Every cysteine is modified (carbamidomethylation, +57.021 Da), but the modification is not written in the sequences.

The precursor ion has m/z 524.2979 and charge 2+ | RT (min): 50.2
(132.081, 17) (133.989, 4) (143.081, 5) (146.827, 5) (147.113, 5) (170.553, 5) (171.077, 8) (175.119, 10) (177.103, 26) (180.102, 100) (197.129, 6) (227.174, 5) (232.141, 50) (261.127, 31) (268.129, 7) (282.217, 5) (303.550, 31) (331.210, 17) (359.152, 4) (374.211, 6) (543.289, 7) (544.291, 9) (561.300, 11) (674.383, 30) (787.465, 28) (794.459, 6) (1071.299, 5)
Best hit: LM[+15.9949]ILITDGR (secure)
Mods: oxidation on M2
Precursor error: +1.7 ppm
Explained intensity: 41%
Source protein: Vitrin (VIT, F6QP96)
Position in protein: 645-653
Protein's organism: Equus caballus
Observed mass: 1046.581 Da
Peak annotations:
y1	175.119
b2-CH4SO	197.129
y2	232.141
b2	261.127
b3	374.211
y5-H2O	543.289
y5	561.300
y6	674.383
y7	787.465

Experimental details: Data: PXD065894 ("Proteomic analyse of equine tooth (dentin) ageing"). Source species: Equus caballus. Sample details: material: dentin. Peptides were generated by digestion with trypsin. The data come from Q Exactive HF.